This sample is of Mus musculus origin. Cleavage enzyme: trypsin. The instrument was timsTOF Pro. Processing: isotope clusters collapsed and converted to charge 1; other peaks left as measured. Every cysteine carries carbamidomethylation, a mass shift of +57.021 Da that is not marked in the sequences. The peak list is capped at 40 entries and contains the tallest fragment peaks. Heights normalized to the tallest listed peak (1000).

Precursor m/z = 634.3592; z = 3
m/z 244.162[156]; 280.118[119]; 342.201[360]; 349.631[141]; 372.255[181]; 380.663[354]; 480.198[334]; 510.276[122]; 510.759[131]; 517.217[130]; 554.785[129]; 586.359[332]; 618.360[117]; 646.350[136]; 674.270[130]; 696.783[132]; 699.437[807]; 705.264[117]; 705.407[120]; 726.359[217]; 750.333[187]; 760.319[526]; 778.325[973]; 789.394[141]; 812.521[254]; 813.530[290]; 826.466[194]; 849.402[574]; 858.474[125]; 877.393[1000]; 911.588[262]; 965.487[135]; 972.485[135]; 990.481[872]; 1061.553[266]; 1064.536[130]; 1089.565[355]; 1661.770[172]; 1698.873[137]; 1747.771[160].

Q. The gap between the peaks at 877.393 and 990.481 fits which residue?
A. Here the gap is 113.088, a match for leucine or isoleucine (L/I) with its residue mass of 113.084.

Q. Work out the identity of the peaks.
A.
244.16,y2
372.26,y3
586.36,y5
699.44,y6
812.52,y7
911.59,y8
480.20,b3
778.33,b6
877.39,b7
990.48,b8
1089.57,b9
674.27,b5-NH3
760.32,b6-H2O
380.66,b6-H2O²⁺
972.49,b8-H2O
750.33,a6
849.40,a7
1061.55,a9
342.20,int IID

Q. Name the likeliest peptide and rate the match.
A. RYCPNSVLVIIDVKPK
Certainty: high, 99%

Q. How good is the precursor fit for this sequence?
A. That is an error of -2.5 ppm, since the calculated m/z is 634.3608.

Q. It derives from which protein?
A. 26S proteasome non-ATPase regulatory subunit 7 (Psmd7, P26516), residues 114 to 129.

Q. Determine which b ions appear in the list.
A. b3, b6, b7, b8 and b9.

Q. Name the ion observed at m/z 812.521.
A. m/z 812.521 is y7: the last 7 residues (IIDVKPK), charge 1+.